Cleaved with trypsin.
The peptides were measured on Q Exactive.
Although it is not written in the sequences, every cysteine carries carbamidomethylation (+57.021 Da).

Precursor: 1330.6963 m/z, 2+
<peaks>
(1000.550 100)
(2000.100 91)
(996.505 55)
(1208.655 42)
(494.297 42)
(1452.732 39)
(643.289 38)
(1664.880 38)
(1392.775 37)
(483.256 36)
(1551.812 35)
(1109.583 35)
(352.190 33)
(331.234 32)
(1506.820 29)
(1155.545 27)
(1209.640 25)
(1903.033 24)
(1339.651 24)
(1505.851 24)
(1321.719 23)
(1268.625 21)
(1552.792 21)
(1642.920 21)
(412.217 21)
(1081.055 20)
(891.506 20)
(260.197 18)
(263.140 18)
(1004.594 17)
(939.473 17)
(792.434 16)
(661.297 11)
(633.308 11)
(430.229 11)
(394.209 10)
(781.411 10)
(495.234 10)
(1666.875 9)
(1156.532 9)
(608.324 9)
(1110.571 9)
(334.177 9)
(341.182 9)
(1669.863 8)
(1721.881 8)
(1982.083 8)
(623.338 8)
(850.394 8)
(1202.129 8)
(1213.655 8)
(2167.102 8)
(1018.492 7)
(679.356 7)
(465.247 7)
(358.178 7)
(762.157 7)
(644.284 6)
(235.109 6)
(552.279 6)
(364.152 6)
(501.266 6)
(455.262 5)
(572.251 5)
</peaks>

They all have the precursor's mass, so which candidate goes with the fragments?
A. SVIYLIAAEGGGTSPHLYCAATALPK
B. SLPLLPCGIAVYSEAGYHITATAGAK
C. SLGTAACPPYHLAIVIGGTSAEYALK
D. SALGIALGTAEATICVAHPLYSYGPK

C, i.e. SLGTAACPPYHLAIVIGGTSAEYALK. Counting the matched b and y ions gives 1 for A, 0 for B, 28 for C and 0 for D.

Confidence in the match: almost certain, 99%
Annotation: y2+ +LK 260.197, y3+ +A 331.234, y4+ +Y 494.297, y5+ +E 623.338, y7+ +SA 781.411, y9+ +GT 939.473, y10+ +G 996.505, y11+ +I 1109.583, y12+ +V 1208.655, y13+ +I 1321.719, y14+ +A 1392.775, y15+ +L 1505.851, y16+ +H 1642.920, y18+ +PY 1903.033, y19+ +P 2000.100, y19++ 1000.550, y23++ 1202.129, b5+ 430.229, b6+ +A 501.266, b7+ +C 661.297, b11+ 1155.545, b12+ +L 1268.625, b13+ +A 1339.651, b14+ +I 1452.732, b15+ +V 1551.812, b16+ +I 1664.880, b17+ +G 1721.881, b22+ 2167.102, y19-H2O+ 1982.083, b4-H2O+ 341.182, b5-H2O+ 412.217, b6-H2O+ 483.256, b7-H2O+ 643.289, a7+ 633.308, int. YA 235.109, int. PPY 358.178, int. AEY 364.152, int. PPYH 495.234, int. PPYHL 608.324, int. PPYHLA 679.356